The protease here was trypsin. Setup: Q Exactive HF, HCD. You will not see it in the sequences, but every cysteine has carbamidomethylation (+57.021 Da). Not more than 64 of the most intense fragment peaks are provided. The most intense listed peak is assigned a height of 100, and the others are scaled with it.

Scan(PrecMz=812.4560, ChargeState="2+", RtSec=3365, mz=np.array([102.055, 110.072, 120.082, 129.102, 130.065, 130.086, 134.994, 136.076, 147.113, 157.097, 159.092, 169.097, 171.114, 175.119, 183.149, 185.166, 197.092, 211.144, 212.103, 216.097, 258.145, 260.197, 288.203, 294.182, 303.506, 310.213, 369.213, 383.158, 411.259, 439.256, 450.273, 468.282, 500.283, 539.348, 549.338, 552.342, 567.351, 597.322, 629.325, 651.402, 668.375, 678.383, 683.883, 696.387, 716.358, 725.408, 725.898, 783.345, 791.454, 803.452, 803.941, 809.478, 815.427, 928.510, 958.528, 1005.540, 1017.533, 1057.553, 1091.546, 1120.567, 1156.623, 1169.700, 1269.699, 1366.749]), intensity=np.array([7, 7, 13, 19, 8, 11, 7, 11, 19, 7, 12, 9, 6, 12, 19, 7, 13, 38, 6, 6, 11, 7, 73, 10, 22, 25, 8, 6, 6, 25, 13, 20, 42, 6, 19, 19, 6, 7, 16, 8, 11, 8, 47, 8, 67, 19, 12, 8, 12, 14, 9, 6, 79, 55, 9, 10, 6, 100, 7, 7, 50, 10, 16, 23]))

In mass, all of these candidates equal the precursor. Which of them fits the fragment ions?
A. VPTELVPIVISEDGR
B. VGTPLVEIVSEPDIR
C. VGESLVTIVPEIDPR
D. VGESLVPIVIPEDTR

Answer: B
b and y ions matched to peaks: 1 for A, 18 for B, 4 for C and 2 for D.

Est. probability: 99%
Matched peaks:
102.06  E immonium
129.10  a2
157.10  b2
175.12  y1
183.15  internal-PL-CO
211.14  internal-PL
258.15  b3
288.20  y2
310.21  internal-PLV
369.21  internal-GTPL
411.26  internal-TPLV
439.26  internal-PLVE
450.27  b5-H2O
468.28  b5
500.28  y4
549.34  b6-H2O
552.34  internal-PLVEI
567.35  b6
629.33  y5
678.38  b7-H2O
683.88  y12²⁺
696.39  b7
716.36  y6
725.41  y13-H2O²⁺
725.90  y13-NH3²⁺
803.45  precursor-H2O²⁺
803.94  precursor-NH3²⁺
809.48  b8
815.43  y7
928.51  y8
1057.55  y9
1156.62  y10
1269.70  y11
1366.75  y12